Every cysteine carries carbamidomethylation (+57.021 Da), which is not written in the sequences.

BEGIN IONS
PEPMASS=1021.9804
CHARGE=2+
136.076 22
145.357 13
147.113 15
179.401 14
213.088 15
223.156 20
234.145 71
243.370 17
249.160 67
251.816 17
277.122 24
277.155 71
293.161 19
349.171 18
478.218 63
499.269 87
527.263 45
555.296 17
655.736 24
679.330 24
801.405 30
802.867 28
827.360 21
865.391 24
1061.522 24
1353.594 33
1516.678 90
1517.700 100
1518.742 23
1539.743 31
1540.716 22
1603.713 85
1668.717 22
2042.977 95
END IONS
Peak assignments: 147.11 (y1), 234.15 (y2), 349.17 (y3), 478.22 (y4), 1516.68 (y13), 277.12 (b2), 527.26 (b4), 1353.59 (b11), 801.41 (y7-H2O), 499.27 (a4)
Ranking: {"FELHPLNEDEELVEDSK": 0.90}
Modified residues: none
Monoisotopic mass: 2041.9480 Da
Error: -0.9 ppm
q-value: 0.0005
Organism: Trichoplusia ni
Observed mass: 2041.946 Da
Order not shown by the fragments: F1-E2, L3-H4, P5-E11, L12-V13

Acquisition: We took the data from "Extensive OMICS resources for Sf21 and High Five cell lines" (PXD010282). Organisms in this study: Spodoptera frugiperda and Trichoplusia ni. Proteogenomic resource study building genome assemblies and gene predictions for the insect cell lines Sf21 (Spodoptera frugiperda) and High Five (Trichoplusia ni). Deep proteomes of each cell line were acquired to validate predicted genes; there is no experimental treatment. Experimental condition: strain: High Five; material: cells; extract: tryptic peptides, high pH reversed-phase prefractionated; method: MaxQuant Andromeda peak list, HCD FTMS. Peptides were generated by digestion with trypsin. The software merged each recognised isotope cluster into one peak at charge 1.